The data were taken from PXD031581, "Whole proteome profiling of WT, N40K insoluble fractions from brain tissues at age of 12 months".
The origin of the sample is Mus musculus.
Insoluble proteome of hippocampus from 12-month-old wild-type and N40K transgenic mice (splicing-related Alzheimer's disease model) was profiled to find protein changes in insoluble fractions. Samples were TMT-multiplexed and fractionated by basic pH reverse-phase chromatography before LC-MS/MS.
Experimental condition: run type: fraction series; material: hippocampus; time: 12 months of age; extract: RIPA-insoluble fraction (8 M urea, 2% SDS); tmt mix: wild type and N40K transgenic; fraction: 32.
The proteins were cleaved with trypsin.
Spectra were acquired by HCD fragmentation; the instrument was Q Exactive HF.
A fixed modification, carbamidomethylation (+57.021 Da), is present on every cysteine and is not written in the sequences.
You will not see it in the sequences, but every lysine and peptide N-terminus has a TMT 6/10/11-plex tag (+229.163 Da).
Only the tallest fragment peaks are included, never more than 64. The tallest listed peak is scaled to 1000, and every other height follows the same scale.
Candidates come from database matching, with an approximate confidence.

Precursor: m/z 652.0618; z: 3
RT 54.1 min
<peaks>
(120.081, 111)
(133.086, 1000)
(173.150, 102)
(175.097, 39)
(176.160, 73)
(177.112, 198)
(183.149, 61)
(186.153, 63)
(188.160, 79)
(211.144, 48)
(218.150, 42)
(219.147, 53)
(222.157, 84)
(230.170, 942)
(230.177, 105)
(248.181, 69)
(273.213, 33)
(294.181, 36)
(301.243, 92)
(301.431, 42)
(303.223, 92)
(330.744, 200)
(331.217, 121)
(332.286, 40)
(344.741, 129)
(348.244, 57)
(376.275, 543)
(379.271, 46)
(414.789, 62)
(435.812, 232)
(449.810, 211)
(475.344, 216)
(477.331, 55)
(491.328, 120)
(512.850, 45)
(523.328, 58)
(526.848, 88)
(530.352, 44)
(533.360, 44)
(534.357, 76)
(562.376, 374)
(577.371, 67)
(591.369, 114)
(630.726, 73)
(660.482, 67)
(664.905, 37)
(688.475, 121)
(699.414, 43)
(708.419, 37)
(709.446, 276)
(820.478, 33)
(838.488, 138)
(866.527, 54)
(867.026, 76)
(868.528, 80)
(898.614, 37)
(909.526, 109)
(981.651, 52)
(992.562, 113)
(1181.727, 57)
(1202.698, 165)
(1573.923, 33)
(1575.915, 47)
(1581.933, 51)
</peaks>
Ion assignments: 376.28 y1, 475.34 y2, 562.38 y3, 709.45 y4, 838.49 y5, 909.53 y6, 331.22 b1, 688.48 b2, 344.74 b2^2, 898.61 b4, 449.81 b4^2, 523.33 b5^2, 820.48 y5-H2O, 992.56 y7-CH4SO, 1202.70 y9-CH4SO, 981.65 b5-CH4SO, 1181.73 b7-CH4SO, 303.22 a1, 660.48 a2, 630.73 precursor-CH4SO^3, 120.08 imm(F), 230.17 whole tag
Proposed sequence: TKPLM(ox)AEFSVK - 99%
Modifications: oxidation on M5 | Formula: C81[13C]12H155N16[15N]3O23S | Calculated mass: 1953.1578 Da | Error: +3.0 ppm | Backbone bonds with an ion: 9 of 10 | Neutral mass: 1953.164 Da | Order not fixed by the main ion series: P3-L4